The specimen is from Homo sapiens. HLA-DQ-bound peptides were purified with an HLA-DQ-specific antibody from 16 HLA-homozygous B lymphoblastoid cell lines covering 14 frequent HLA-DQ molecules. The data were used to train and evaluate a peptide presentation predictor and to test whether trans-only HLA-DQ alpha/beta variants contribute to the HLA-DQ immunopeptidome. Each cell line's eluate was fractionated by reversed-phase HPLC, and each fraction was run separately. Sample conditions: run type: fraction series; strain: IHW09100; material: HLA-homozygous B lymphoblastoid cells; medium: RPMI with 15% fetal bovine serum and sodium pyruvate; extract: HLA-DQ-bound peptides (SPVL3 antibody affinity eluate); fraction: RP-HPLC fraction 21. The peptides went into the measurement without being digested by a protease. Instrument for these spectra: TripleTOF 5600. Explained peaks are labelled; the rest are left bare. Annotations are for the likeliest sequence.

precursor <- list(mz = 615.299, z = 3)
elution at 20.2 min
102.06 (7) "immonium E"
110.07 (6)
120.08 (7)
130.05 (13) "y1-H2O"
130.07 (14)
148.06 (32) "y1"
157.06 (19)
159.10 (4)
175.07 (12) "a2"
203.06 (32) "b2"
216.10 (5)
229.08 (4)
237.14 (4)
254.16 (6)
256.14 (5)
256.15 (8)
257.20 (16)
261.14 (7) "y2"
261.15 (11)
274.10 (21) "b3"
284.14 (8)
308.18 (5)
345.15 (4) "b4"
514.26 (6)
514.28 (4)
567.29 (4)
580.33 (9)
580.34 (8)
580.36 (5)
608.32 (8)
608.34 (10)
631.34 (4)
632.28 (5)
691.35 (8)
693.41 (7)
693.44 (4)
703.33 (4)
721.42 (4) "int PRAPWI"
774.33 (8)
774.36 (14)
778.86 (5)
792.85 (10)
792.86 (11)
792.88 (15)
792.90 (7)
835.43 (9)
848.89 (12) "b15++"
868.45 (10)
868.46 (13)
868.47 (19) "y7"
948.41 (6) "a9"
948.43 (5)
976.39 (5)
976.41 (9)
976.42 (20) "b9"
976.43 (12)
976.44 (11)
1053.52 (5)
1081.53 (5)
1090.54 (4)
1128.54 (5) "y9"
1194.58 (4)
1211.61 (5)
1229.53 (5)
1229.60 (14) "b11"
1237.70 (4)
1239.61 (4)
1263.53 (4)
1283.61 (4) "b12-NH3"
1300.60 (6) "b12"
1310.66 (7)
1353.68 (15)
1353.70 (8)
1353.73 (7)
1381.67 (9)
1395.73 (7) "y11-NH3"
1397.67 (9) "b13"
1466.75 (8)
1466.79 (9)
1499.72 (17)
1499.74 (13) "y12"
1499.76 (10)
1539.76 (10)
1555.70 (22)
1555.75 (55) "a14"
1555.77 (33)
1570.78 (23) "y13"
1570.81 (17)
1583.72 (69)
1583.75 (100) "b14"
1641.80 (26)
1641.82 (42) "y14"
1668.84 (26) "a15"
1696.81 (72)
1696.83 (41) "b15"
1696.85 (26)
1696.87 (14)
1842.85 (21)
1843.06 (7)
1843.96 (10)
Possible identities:
1) SDAASQRMEPRAPWIE | confident, 99%
Calculated monoisotopic mass: 1842.8683 Da; Explained intensity: 40%; Backbone bonds with an ion: 10 of 15; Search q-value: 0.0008; Observed mass: 1842.875 Da; Residues the ladder does not order: S1-D2, S5-R7, M8-E9, P10-R11